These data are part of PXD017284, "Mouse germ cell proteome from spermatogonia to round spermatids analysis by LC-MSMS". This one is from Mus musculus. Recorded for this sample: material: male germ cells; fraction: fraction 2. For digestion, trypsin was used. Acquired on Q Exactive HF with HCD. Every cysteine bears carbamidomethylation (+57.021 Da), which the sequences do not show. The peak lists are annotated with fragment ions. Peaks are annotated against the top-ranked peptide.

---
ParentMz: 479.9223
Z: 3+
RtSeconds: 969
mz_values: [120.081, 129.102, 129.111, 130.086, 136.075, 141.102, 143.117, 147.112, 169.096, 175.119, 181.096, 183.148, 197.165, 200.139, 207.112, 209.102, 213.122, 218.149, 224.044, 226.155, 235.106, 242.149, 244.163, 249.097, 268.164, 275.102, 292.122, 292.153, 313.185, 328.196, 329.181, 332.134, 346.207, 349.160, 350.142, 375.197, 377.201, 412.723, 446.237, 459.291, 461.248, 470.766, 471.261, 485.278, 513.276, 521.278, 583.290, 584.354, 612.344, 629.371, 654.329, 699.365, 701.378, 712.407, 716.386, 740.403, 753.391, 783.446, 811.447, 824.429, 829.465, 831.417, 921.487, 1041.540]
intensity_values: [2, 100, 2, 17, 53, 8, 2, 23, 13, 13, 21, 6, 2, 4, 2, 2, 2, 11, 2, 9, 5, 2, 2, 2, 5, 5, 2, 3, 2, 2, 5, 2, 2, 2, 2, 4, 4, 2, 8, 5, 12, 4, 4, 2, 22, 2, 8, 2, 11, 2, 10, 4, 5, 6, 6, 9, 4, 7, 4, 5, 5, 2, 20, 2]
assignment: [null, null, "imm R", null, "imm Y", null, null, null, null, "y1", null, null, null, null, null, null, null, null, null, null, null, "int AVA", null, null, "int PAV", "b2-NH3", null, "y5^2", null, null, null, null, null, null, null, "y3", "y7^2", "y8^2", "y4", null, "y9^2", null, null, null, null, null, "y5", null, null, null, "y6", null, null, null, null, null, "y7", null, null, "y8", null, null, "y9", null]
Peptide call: YQPKPAVAHAAER
Chance of being right: 0.99
PTMs: none
Calculated monoisotopic mass: 1436.7524 Da
Error: -5.1 ppm
Explained intensity: 31%
Cleavages seen: 8 of 12